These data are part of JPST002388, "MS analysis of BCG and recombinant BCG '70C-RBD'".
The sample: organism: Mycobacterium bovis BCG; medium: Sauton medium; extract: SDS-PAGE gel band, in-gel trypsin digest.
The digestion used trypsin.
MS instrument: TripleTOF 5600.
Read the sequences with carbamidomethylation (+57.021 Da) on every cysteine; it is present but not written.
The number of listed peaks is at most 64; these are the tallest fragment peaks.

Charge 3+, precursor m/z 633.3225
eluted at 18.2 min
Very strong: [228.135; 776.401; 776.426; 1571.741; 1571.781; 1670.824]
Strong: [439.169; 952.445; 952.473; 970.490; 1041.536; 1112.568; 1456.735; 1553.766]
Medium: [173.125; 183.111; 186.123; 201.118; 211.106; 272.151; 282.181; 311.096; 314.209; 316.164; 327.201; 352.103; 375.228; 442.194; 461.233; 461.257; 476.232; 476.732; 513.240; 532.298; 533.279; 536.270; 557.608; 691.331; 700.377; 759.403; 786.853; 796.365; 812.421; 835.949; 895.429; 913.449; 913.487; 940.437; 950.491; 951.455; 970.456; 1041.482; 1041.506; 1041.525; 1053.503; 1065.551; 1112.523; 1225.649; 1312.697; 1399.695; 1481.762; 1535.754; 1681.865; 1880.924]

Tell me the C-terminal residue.
R, arginine.

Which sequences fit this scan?
1) LNVN[+0.9840]GSSLAAGHPFAATGGR - fairly confident

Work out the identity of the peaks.
b2-NH3 (211.11), b2 (228.14), int PFA (316.16), b3 (327.20), y5 (461.26), y10-H2O^2 (476.73), y6 (532.30), y18^3 (557.61), y15-H2O^2 (691.33), y15^2 (700.38), y8-NH3 (759.40), y8 (776.40), y18^2 (835.95), y9-H2O (895.43), y9 (913.45), y10-H2O (952.47), y10 (970.49), y11 (1041.53), y12 (1112.57), y13 (1225.65), y14 (1312.70), y15 (1399.70), y16 (1456.74), y17-H2O (1553.77), y17 (1571.74), y18 (1670.82)